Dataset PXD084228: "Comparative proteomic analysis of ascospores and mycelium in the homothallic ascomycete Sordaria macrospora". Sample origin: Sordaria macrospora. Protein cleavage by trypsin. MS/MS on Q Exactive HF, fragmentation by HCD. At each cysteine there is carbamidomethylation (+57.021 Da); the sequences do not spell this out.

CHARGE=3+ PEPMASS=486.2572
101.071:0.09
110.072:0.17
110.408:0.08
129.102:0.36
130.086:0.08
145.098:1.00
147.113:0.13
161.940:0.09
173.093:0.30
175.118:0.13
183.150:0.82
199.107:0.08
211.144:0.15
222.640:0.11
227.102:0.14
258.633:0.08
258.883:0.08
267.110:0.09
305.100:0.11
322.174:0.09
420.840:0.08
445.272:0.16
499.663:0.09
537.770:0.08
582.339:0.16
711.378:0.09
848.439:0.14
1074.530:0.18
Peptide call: TAPLPEHEHGAGIK [almost certain]
Modifications: none | Formula: C64H101N19O20 | Calculated mass: 1455.7470 Da | Share of listed intensity explained: 80% | Bonds covered: 7 of 13 | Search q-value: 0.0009 | Source protein: Uncharacterized protein (SMACR_01240, A0A8S8ZG55) | Observed mass: 1455.750 Da | Stretches of unproven order: T1-A2, P3-L4, P5-E6, G10-I13
Peak labels: 110.072 is imm(H) | 129.102 is y(1)-H2O | 130.086 is y(1)-NH3 | 145.098 is a(2) | 147.113 is y(1) | 173.093 is b(2) | 183.150 is int. PL-CO | 199.107 is int. PE-CO | 211.144 is int. PL | 227.102 is int. PE | 267.110 is int. EH | 445.272 is y(5) | 537.770 is y(10)²⁺ | 582.339 is y(6) | 711.378 is y(7) | 848.439 is y(8) | 1074.530 is y(10)